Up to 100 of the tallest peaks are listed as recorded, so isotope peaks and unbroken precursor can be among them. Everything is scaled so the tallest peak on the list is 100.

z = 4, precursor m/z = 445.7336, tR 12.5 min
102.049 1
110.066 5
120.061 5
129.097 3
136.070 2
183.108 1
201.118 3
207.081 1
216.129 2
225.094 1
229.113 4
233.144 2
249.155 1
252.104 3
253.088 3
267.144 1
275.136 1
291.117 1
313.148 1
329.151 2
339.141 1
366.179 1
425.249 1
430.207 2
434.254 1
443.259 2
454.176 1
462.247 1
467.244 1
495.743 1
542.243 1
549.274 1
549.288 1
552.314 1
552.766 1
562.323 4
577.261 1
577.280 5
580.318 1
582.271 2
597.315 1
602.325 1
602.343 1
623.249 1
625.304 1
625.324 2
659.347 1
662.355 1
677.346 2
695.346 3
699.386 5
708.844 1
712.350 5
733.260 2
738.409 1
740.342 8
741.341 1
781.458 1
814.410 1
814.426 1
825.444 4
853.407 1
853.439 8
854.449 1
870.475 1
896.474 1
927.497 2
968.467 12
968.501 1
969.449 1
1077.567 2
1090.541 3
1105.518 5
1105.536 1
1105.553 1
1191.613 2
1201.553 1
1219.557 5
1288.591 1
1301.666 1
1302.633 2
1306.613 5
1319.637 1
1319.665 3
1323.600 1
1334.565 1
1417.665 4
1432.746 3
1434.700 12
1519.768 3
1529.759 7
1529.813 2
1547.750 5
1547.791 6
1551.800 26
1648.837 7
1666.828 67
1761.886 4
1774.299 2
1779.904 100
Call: LDGRTFYIDHNSKIT
Est. probability: 99%
Modifications: none
Elemental formula: C79H122N22O25
Cleavages seen: 9 of 14
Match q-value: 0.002
Organism: Homo sapiens
Neutral mass: 1778.905 Da
Peak annotations: 1779.90 precursor, 1666.83 y14, 1551.80 y13, 1529.76 b13-H2O, 1648.84 y14-H2O, 120.06 y1, 1547.75 b13, 699.39 y6, 562.32 y5, 229.11 b2, 1519.77 a13, 201.12 a2, 1090.54 y9, 927.50 y8, 216.13 y4-NH3 2+, 443.26 int NSKI, 329.15 int DGR, 233.14 y2, 430.21 int DGRT, 462.25 int GRTF, 814.41 y7, 853.41 b7, 1201.55 b10-NH3, 366.18 int IDH, 339.14 int HNS

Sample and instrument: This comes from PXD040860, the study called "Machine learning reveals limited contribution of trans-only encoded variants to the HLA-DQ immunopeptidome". Source species: Homo sapiens. The spectra come from peptides that were not subjected to protease digestion. The instrument in this experiment was TripleTOF 5600.